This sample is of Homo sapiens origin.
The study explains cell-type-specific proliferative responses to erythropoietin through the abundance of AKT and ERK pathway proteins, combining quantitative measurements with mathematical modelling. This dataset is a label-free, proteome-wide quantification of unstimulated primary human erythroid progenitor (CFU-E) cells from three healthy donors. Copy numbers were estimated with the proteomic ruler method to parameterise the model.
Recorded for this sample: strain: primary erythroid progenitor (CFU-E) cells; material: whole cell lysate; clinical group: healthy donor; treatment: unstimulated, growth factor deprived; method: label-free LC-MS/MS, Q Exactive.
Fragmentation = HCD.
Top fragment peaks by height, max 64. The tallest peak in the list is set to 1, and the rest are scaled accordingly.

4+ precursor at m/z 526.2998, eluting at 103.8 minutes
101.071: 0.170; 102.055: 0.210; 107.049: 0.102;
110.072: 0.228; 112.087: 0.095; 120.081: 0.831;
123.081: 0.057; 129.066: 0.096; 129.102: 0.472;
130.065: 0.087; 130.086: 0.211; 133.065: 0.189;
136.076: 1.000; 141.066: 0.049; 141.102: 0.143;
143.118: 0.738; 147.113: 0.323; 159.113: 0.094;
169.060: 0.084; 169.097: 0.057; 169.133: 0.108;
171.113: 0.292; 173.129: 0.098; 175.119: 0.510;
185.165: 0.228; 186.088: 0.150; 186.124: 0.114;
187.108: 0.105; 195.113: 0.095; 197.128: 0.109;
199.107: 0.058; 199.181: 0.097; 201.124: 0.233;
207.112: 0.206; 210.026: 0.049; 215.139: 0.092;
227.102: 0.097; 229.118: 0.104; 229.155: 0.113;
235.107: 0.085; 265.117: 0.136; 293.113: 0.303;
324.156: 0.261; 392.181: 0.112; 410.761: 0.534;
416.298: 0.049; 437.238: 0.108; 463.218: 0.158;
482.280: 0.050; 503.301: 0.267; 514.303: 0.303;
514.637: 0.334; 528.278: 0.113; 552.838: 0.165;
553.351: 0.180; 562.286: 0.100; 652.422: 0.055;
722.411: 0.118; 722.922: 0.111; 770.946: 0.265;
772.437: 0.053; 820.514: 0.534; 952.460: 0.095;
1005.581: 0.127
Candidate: AVYEVPPELVGQPAVHLKR [almost certain]
Formula: C97H156N26O26
Error: +0.8 ppm
Bond coverage: 10 of 18
Source protein: Calpain-1 catalytic subunit (CAPN1, P07384)
Location: 444-462
Taxon: Homo sapiens
Precursor neutral mass: 2101.170 Da
Residues whose order the peaks leave open: A1-V2, Y3-E4, P6-L9, G11-Q12, P13-A14, L17-K18
Peak labels:
101.07: imm. Q
102.06: imm. E
110.07: imm. H
112.09: imm. R-NH3
136.08: imm. Y
141.10: internal PA-CO
143.12: a2
169.10: internal PA
169.13: internal VP-CO
171.11: b2
175.12: y1
186.09: internal GQ
195.11: internal PP
197.13: internal VP
199.11: internal PE-CO
201.12: internal EV-CO
227.10: internal PE
229.12: internal EV
265.12: internal YE-CO
293.11: internal YE
324.16: internal PPE
392.18: internal VYE
410.76: y7²⁺
416.30: y3
437.24: internal PPEL
463.22: b4
503.30: y9²⁺
514.30: y14³⁺
514.64: y14³⁺ 13C
552.84: y10²⁺
553.35: y4
562.29: b5
652.42: y5
770.95: y14²⁺
820.51: y7